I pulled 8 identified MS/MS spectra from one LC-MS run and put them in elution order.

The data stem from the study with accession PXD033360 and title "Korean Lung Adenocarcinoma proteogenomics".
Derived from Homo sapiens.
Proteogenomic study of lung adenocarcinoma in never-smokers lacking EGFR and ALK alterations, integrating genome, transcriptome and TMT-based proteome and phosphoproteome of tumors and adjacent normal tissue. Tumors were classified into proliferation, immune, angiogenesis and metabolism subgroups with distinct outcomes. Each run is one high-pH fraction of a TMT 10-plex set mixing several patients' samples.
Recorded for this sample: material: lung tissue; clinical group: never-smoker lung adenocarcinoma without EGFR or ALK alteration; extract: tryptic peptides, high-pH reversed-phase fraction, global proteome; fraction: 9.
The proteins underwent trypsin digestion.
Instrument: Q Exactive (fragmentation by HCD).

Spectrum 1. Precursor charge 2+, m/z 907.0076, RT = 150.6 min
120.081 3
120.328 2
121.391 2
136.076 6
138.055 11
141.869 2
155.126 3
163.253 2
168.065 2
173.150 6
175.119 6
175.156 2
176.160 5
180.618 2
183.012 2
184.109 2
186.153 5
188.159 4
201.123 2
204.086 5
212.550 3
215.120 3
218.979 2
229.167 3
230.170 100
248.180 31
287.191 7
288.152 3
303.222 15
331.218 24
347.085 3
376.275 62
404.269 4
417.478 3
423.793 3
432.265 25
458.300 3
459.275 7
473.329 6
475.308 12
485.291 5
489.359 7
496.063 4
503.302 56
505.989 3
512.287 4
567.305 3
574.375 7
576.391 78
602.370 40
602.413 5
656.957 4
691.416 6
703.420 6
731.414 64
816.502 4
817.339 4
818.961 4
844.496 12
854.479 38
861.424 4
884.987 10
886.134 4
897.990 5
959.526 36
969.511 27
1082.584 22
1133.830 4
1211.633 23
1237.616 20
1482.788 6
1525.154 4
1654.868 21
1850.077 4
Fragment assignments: 136.076 imm(Y) | 201.123 int(SL) | 230.170 whole tag | 303.222 a(1) | 331.218 b(1) | 376.275 y(1) | 404.269 a(2) | 432.265 b(2) | 475.308 a(3) | 485.291 b(3)-H2O | 489.359 y(2) | 503.302 b(3) | 574.375 a(4) | 576.391 y(3) | 602.370 b(4) | 691.416 y(4) | 703.420 a(5) | 731.414 b(5) | 816.502 a(6) | 844.496 b(6) | 854.479 y(5) | 897.990 precursor-H2O²⁺ | 959.526 b(7) | 969.511 y(6) | 1082.584 y(7) | 1211.633 y(8) | 1237.616 b(9) | 1482.788 y(11)
Suggested sequence: [TMT6plex]-TTAVEIDYDSLK[TMT6plex] (almost certain, 99%)

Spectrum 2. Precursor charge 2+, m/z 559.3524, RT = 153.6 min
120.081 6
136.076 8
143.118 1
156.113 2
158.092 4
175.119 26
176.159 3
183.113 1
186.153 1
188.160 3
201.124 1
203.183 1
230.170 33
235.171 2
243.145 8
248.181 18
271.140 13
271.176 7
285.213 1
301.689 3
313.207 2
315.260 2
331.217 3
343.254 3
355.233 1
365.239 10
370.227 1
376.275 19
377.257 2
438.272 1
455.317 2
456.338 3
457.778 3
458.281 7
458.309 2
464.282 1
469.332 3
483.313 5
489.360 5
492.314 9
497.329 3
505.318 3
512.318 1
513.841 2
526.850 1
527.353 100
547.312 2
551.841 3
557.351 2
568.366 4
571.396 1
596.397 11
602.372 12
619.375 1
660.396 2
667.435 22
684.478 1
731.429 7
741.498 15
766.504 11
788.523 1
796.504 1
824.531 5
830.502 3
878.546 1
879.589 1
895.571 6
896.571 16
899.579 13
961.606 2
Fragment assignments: 158.092 y(1)-NH3 | 175.119 y(1) | 230.170 whole tag | 271.176 y(2)-NH3 | 370.227 b(2)-CH4SO | 458.309 y(4) | 483.313 b(3)-CH4SO | 527.353 precursor-CH4SO²⁺ | 547.312 b(3) | 571.396 y(5) | 596.397 b(4)-CH4SO | 660.396 b(4) | 667.435 b(5)-CH4SO | 684.478 y(6) | 731.429 b(5) | 741.498 y(7) | 766.504 b(6)-CH4SO | 830.502 b(6) | 879.589 b(7)-CH4SO
Suggested sequence: [TMT6plex]-M[Oxidation]GLLAVLR (highly likely, 90%)

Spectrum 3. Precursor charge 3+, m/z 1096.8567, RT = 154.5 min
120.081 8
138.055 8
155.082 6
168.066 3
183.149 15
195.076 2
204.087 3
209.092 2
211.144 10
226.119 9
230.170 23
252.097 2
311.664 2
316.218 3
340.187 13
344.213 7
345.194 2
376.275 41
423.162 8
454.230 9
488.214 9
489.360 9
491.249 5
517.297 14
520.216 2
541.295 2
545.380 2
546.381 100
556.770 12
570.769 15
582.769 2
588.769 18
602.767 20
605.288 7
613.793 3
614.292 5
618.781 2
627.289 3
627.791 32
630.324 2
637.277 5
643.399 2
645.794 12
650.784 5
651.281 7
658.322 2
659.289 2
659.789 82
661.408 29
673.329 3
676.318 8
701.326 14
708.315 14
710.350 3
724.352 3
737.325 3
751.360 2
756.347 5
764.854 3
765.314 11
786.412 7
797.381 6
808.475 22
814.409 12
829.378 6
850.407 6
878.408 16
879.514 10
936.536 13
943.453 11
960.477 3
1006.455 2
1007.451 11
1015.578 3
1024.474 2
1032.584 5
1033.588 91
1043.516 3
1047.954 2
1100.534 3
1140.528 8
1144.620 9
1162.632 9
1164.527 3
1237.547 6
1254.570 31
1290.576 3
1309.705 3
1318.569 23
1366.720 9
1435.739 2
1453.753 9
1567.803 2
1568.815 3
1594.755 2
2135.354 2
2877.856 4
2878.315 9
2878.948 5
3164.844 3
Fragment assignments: 120.081 imm(F) | 155.082 int(PG) | 183.149 int(PL-CO) | 211.144 int(PL) | 226.119 int(PGA) | 230.170 whole tag | 316.218 a(1) | 340.187 int(PLE) | 344.213 b(1) | 376.275 y(1) | 454.230 int(NPLE) | 488.214 int(PGAFD) | 489.360 y(2) | 491.249 b(2) | 517.297 y(8)²⁺ | 541.295 b(3)-CH4SO | 546.381 y(3) | 605.288 b(3) | 643.399 y(4)-H2O | 661.408 y(4) | 701.326 b(4)-CH4SO | 808.475 y(5) | 814.409 b(5)-CH4SO | 850.407 a(5) | 878.408 b(5) | 879.514 y(6) | 936.536 y(7) | 943.453 b(6)-CH4SO | 1007.451 b(6) | 1015.578 y(8)-H2O | 1033.588 y(8) | 1144.620 y(9)-H2O | 1162.632 y(9) | 1309.705 y(10) | 1318.569 b(10)-CH4SO | 1366.720 y(11) | 1435.739 y(12)-H2O | 1453.753 y(12) | 1567.803 y(13) | 1568.815 y(13) iso1
Suggested sequence: [TMT6plex]-NM[Oxidation]NC[Carbamidomethyl]IEM[Oxidation]GGNPLENSGFEPGAFDGLK[TMT6plex] (highly likely, 90%)

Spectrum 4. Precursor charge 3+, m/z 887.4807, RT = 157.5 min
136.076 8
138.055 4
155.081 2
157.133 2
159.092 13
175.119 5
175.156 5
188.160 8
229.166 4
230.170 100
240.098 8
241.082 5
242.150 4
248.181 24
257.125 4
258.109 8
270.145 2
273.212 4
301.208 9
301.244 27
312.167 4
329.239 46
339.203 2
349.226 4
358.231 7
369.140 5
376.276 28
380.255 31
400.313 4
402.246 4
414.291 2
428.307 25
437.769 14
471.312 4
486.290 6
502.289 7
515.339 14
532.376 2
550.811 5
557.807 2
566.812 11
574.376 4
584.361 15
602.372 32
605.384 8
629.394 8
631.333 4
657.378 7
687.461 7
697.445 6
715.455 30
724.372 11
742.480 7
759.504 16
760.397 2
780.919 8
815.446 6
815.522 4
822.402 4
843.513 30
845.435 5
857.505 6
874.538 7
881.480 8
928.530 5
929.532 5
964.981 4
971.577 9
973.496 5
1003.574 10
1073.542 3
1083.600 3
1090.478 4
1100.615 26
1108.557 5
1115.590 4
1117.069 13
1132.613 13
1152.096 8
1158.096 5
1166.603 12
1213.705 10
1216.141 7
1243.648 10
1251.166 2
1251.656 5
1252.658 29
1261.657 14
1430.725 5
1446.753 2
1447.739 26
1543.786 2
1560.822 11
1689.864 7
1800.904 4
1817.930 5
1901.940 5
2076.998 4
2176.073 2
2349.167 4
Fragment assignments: 159.092 imm(W) | 230.170 whole tag | 240.098 int(QE-H2O) | 242.150 int(LQ) | 257.125 int(QQ) | 258.109 int(QE) | 301.244 a(1) | 329.239 b(1) | 376.276 y(1) | 380.255 y(4)²⁺ | 400.313 a(2) | 428.307 b(2) | 437.769 y(5)²⁺ | 502.289 y(6)²⁺ | 515.339 b(3) | 532.376 y(2) | 557.807 y(7)-H2O²⁺ | 566.812 y(7)²⁺ | 574.376 a(4) | 584.361 b(4)-H2O | 602.372 b(4) | 629.394 y(3)-NH3 | 631.333 y(8)²⁺ | 687.461 a(5) | 697.445 b(5)-H2O | 715.455 b(5) | 724.372 y(9)²⁺ | 742.480 y(4)-NH3 | 759.504 y(4) | 780.919 y(10)²⁺ | 815.522 a(6) | 843.513 b(6) | 845.435 y(11)²⁺ | 857.505 y(5)-NH3 | 874.538 y(5) | 881.480 precursor-H2O³⁺ | 964.981 y(13)-NH3²⁺ | 971.577 b(7) | 973.496 y(13)²⁺ | 1003.574 y(6) | 1100.615 b(8) | 1108.557 y(16)-NH3²⁺ | 1115.590 y(7)-NH3 | 1117.069 y(16)²⁺ | 1132.613 y(7) | 1158.096 y(17)-NH3²⁺ | 1166.603 y(17)²⁺ | 1213.705 b(9) | 1243.648 y(8)-H2O | 1261.657 y(8) | 1447.739 y(9) | 1543.786 y(10)-NH3 | 1560.822 y(10) | 1689.864 y(11) | 1800.904 y(12)-NH3 | 1817.930 y(12) | 1901.940 b(14)
Suggested sequence: [TMT6plex]-VVSSLQQEIWEEEDLNRK[TMT6plex] (almost certain, 99%)

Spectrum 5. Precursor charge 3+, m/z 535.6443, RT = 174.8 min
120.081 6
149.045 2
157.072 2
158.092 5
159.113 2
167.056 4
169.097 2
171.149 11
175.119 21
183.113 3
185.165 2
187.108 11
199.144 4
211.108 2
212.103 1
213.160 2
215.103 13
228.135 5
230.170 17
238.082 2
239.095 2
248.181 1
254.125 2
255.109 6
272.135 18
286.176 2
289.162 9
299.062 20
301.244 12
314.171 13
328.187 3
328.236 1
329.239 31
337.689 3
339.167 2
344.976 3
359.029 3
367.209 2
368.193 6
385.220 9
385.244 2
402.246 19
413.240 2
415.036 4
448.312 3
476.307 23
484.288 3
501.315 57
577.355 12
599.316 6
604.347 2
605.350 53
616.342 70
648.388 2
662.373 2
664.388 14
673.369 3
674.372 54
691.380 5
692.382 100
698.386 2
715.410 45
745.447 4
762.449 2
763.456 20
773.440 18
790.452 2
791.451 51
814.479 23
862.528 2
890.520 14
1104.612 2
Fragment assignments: 120.081 imm(F) | 158.092 y(1)-NH3 | 159.113 int(SV-CO) | 169.097 int(SV-H2O) | 171.149 int(VV-CO) | 175.119 y(1) | 185.165 int(VL-CO) | 187.108 int(SV) | 199.144 int(VV) | 213.160 int(VL) | 215.103 int(VD) | 228.135 int(LN) | 230.170 whole tag | 272.135 y(2)-NH3 | 286.176 int(SVV) | 289.162 y(2) | 301.244 a(1) | 314.171 int(VVD) | 328.187 int(DVL) | 329.239 b(1) | 385.220 y(3)-NH3 | 385.244 int(SVVV) | 402.246 y(3) | 413.240 int(VVVD) | 448.312 a(2) | 476.307 b(2) | 484.288 y(4)-NH3 | 501.315 y(4) | 577.355 a(3) | 599.316 y(5)-NH3 | 605.350 b(3) | 616.342 y(5) | 664.388 a(4) | 674.372 b(4)-H2O | 692.382 b(4) | 698.386 y(6)-NH3 | 715.410 y(6) | 763.456 a(5) | 773.440 b(5)-H2O | 791.451 b(5) | 814.479 y(7) | 862.528 a(6) | 890.520 b(6) | 1104.612 b(8)
Suggested sequence: [TMT6plex]-VFESVVVDVLNR (almost certain, 99%)

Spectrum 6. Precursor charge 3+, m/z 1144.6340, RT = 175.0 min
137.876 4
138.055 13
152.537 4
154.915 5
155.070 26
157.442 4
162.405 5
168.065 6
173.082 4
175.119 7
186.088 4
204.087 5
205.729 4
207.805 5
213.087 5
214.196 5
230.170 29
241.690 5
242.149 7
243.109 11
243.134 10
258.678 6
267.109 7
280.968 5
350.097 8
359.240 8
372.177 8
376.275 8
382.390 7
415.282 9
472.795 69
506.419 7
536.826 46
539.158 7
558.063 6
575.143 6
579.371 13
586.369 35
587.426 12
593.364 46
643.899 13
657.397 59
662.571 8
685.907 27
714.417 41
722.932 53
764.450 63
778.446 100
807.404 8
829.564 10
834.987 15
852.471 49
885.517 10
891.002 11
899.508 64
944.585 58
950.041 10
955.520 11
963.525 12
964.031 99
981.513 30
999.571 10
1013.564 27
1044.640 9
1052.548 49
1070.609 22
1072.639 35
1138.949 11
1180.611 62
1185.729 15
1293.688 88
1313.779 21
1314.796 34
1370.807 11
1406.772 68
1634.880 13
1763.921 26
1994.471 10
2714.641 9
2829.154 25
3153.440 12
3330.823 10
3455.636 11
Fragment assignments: 175.119 y(1) | 186.088 int(QG) | 230.170 whole tag | 242.149 int(QL) | 243.109 int(QGG) | 243.134 int(LE) | 267.109 int(EH) | 359.240 y(3) | 372.177 int(LEE) | 415.282 b(3)²⁺ | 472.795 b(4)²⁺ | 536.826 b(5)²⁺ | 586.369 y(5) | 587.426 b(1) | 593.364 b(6)²⁺ | 657.397 b(7)²⁺ | 685.907 b(8)²⁺ | 714.417 b(9)²⁺ | 778.446 b(10)²⁺ | 829.564 b(3) | 834.987 b(11)²⁺ | 852.471 y(7) | 891.002 b(12)-NH3²⁺ | 899.508 b(12)²⁺ | 944.585 b(4) | 955.520 b(13)-NH3²⁺ | 964.031 b(13)²⁺ | 981.513 y(8) | 1013.564 b(14)²⁺ | 1044.640 a(5) | 1052.548 y(9) | 1072.639 b(5) | 1138.949 precursor-NH3³⁺ | 1180.611 y(10) | 1185.729 b(6) | 1293.688 y(11) | 1313.779 b(7) | 1370.807 b(8) | 1406.772 y(12) | 1634.880 y(14) | 1763.921 y(15)
Suggested sequence: [TMT6plex]-K[TMT6plex]LEDQLQGGQLEEVILQAEHELNLAR (almost certain, 99%)

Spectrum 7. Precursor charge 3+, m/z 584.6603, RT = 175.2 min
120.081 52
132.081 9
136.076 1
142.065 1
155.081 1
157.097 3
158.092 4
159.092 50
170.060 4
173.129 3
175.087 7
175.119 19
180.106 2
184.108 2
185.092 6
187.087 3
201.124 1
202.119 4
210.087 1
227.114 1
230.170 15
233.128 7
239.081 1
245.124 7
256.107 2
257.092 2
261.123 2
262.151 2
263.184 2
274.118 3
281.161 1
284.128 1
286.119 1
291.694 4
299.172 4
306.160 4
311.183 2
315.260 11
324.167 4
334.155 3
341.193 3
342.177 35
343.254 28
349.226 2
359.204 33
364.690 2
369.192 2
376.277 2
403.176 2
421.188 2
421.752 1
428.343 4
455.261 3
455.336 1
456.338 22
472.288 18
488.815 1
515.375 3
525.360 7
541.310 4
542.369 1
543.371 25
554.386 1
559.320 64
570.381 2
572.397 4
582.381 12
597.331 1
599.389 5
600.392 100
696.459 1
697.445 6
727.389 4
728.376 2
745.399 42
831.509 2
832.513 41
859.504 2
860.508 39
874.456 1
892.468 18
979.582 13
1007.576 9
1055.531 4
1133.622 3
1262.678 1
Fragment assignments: 120.081 imm(F) | 136.076 imm(Y) | 155.081 int(GP) | 157.097 int(PS-CO) | 158.092 y(1)-NH3 | 159.092 imm(W) | 173.129 int(LS-CO) | 175.119 y(1) | 180.106 y(3)²⁺ | 185.092 int(PS) | 201.124 int(LS) | 230.170 whole tag | 233.128 int(PY-CO) | 245.124 y(2)-NH3 | 256.107 int(WS-H2O) | 261.123 int(PY) | 262.151 y(2) | 274.118 int(WS) | 306.160 int(FW-CO) | 315.260 a(1) | 334.155 int(FW) | 341.193 y(3)-H2O | 342.177 y(3)-NH3 | 343.254 b(1) | 359.204 y(3) | 364.690 y(6)-NH3²⁺ | 403.176 int(FWS-H2O) | 421.188 int(FWS) | 428.343 a(2) | 455.261 y(4)-NH3 | 456.338 b(2) | 472.288 y(4) | 515.375 a(3) | 525.360 b(3)-H2O | 541.310 y(5)-H2O | 543.371 b(3) | 559.320 y(5) | 572.397 a(4) | 582.381 b(4)-H2O | 600.392 b(4) | 697.445 b(5) | 727.389 y(6)-H2O | 728.376 y(6)-NH3 | 745.399 y(6) | 832.513 a(6) | 860.508 b(6) | 874.456 y(7)-H2O | 892.468 y(7) | 979.582 a(7) | 1007.576 b(7) | 1055.531 y(8) | 1262.678 b(9)-H2O
Suggested sequence: [TMT6plex]-LLSGPYFWSLPSR (almost certain, 99%)

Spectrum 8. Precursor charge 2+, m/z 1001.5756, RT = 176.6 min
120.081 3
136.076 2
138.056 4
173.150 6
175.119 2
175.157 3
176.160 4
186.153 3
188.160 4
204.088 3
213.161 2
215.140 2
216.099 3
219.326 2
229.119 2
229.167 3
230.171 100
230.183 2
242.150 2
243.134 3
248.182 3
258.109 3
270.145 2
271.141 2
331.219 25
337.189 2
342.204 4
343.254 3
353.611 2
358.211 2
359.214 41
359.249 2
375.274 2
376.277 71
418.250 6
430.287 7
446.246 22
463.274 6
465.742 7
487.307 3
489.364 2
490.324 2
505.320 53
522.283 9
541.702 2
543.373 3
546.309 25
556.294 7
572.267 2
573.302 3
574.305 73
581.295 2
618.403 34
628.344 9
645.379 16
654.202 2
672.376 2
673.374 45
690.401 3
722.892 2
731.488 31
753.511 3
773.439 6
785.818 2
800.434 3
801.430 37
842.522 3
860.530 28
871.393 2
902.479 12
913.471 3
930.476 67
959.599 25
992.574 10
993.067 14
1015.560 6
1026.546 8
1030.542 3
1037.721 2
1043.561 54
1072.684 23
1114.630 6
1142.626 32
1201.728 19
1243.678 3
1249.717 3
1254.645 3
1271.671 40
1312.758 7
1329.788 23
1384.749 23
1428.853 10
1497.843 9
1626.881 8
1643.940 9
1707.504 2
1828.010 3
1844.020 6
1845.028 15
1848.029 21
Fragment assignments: 213.161 int(LV) | 215.140 int(EL-CO) | 216.099 int(SQ) | 229.119 int(VE) | 230.171 whole tag | 243.134 int(EL) | 258.109 int(QE) | 331.219 a(1) | 342.204 int(ELV) | 359.214 b(1) | 359.249 y(1)-NH3 | 376.277 y(1) | 418.250 a(2) | 446.246 b(2) | 487.307 y(2)-H2O | 505.320 y(2) | 546.309 a(3) | 556.294 b(3)-H2O | 574.305 b(3) | 618.403 y(3) | 645.379 a(4) | 673.374 b(4) | 731.488 y(4) | 773.439 a(5) | 801.430 b(5) | 842.522 y(5)-H2O | 860.530 y(5) | 902.479 a(6) | 930.476 b(6) | 959.599 y(6) | 992.574 precursor-H2O²⁺ | 993.067 precursor-NH3²⁺ | 1015.560 a(7) | 1043.561 b(7) | 1072.684 y(7) | 1114.630 a(8) | 1142.626 b(8) | 1201.728 y(8) | 1243.678 a(9) | 1254.645 b(9)-NH3 | 1271.671 b(9) | 1312.758 y(9)-NH3 | 1329.788 y(9) | 1384.749 b(10) | 1428.853 y(10) | 1497.843 b(11) | 1626.881 b(12) | 1643.940 y(12)
Suggested sequence: [TMT6plex]-ESQVQELVELIEK[TMT6plex] (almost certain, 99%)